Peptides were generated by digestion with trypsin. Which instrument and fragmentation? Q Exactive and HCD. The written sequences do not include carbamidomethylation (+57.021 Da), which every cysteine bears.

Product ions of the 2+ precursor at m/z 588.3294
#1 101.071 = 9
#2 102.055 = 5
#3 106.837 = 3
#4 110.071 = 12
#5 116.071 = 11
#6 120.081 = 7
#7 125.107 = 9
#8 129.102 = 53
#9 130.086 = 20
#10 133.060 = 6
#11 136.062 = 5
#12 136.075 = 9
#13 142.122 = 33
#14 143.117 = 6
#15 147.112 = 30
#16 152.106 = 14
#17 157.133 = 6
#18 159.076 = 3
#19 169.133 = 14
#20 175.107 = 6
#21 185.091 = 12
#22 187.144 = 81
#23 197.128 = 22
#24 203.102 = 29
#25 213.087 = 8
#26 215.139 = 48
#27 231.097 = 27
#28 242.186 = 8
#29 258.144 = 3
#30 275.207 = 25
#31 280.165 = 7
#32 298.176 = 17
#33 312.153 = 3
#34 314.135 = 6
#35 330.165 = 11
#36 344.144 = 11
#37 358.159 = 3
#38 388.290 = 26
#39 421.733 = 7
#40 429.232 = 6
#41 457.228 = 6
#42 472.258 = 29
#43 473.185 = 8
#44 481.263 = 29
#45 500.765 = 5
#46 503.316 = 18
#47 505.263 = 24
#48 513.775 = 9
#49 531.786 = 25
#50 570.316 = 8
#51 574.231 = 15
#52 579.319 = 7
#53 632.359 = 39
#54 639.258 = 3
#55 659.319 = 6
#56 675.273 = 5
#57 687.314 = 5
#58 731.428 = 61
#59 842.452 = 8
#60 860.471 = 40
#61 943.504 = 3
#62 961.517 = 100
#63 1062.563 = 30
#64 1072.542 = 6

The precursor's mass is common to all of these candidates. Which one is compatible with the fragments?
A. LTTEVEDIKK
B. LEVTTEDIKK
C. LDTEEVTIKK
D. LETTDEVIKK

Choose A, LTTEVEDIKK. Matched fragment ions of the b and y series: 12 for A, 7 for B, 7 for C and 6 for D.

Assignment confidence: almost certain, 99%
Annotated peaks: y_1 +K 147.11, y_2 +K 275.21, y_3 +I 388.29, y_4 +D 503.32, y_5 +E 632.36, y_6 +V 731.43, y_7 +E 860.47, y_8 +T 961.52, y_8²⁺ 481.26, y_9 +T 1062.56, y_9²⁺ 531.79, b_2 +LT 215.14, y_1-H2O 129.10, y_1-NH3 130.09, y_7-H2O 842.45, y_7-H2O²⁺ 421.73, y_8-H2O 943.50, y_8-H2O²⁺ 472.26, b_2-H2O 197.13, b_3-H2O 298.18, a_2 187.14, precursor-H2O²⁺ 579.32, internal-TT-CO 175.11, internal-TT-H2O 185.09, internal-TT 203.10, internal-TE-H2O 213.09, internal-TE 231.10, internal-IK 242.19, internal-TEV-H2O 312.15, internal-TEV 330.17, internal-VED 344.14, internal-EVE 358.16, internal-VEDI 457.23, internal-EVED 473.19, E immonium 102.06